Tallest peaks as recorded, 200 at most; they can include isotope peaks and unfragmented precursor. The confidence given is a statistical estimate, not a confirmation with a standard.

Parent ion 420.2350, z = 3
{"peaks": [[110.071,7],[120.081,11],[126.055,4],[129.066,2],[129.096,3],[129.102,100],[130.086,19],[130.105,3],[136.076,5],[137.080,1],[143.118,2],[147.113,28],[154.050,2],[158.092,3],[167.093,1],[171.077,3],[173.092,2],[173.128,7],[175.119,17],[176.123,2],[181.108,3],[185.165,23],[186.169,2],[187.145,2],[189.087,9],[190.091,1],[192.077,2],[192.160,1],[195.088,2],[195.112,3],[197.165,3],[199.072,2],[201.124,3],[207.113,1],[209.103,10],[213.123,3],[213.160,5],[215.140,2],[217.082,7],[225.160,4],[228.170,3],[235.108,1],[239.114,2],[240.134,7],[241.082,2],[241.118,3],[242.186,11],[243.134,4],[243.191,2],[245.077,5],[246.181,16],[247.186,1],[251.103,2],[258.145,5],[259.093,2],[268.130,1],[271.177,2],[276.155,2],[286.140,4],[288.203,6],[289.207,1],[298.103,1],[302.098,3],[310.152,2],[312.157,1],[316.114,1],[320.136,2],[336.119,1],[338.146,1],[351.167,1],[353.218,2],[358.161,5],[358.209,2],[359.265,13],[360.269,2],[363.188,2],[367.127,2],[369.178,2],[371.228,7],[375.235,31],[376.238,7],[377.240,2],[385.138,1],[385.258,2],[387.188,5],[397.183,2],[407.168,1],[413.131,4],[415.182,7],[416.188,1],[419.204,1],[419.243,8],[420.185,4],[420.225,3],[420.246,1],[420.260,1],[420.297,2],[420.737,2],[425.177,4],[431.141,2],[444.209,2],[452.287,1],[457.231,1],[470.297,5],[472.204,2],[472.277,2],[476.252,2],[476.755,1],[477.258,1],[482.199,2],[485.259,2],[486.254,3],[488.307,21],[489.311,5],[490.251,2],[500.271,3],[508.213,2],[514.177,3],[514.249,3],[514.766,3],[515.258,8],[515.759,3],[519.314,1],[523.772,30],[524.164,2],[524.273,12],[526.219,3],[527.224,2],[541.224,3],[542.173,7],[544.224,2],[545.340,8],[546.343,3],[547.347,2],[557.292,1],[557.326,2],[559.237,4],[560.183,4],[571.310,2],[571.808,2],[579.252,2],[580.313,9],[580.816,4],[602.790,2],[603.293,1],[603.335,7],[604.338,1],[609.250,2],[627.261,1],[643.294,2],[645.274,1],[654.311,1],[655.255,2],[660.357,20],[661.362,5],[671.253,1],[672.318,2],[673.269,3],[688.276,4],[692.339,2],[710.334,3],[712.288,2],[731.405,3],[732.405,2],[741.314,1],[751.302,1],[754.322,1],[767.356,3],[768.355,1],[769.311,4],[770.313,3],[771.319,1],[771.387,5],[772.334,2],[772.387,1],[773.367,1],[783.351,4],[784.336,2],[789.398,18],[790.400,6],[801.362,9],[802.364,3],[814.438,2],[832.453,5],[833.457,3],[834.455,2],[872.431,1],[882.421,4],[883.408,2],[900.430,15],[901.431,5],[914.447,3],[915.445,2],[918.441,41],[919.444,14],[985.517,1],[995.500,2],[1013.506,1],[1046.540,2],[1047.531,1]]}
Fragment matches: 129.102 y1-18, 918.441 y8, 523.772 y9^2, 147.113 y1, 185.165 a2, 488.307 y4, 660.357 y6, 130.086 y1-17, 789.398 y7, 246.181 y2, 900.430 b8, 919.444 y8 iso1, 359.265 y3, 524.273 y9^2 iso1, 580.313 y10^2, 515.258 y9-17^2, 603.335 y5, 371.228 LKE internal, 415.182 GN[Deamidated]EL internal, 790.400 y7 iso1, 771.387 b7, 470.297 b4, 661.362 y6 iso1, 213.160 b2, 901.431 b8 iso1, 358.161 N[Deamidated]EL internal, 387.188 KEE internal, 489.311 y4 iso1, 580.816 y10^2 iso1, 882.421 b8-18, 130.105 y1-18 iso1, 514.766 y9-18^2, 302.098 EGN[Deamidated] internal, 515.759 y9-17^2 iso1, 500.271 LKEE internal, 228.170 y2-18, 1046.540 y9, 444.209 KEEG internal, 353.218 LKE-18 internal, 883.408 b8-17, 369.178 KEE-18 internal, 431.141 EEGN[Deamidated] internal, 571.310 y10-18^2, 571.808 y10-18^2 iso1, 360.269 y3 iso1, 995.500 b9-18, 186.169 a2 iso1, 247.186 y2 iso1, 872.431 a8, 457.231 N[Deamidated]ELV internal, 316.114 EEG internal, 1013.506 b9, 772.387 b7 iso1, 416.188 GN[Deamidated]EL internal iso1, 604.338 y5 iso1, 298.103 EEG-18 internal, 985.517 a9, 452.287 b4-18
Peptide call: VLKEEGN[Deamidated]ELVK (prob. 99%)
Modifications: deamidation on N7
Formula: C55H95N13O20
Mass error: +1.2 ppm
Bond coverage: 10 of 10
Taxon: Homo sapiens
Neutral mass: 1257.683 Da
Likely also present: SEAHTADGISIR (3+, m/z 419.55): 175.119 y1, 217.082 b2, 288.203 y2, 375.235 y3, 425.177 b4, 545.340 y5, 712.288 b7, 731.405 y7, 769.311 b8, 832.453 y8

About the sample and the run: Sample organism: Homo sapiens. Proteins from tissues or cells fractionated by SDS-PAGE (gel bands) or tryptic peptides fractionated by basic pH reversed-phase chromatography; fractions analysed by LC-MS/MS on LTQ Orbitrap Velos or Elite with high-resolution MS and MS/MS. The sample: clinical group: histologically normal; time: adult; material: testis; extract: basic reversed-phase peptide fractionation; method: basic reversed-phase fractionation, LTQ Orbitrap Elite; fraction: 18. Protease: trypsin. The technique used to fragment the peptides was HCD.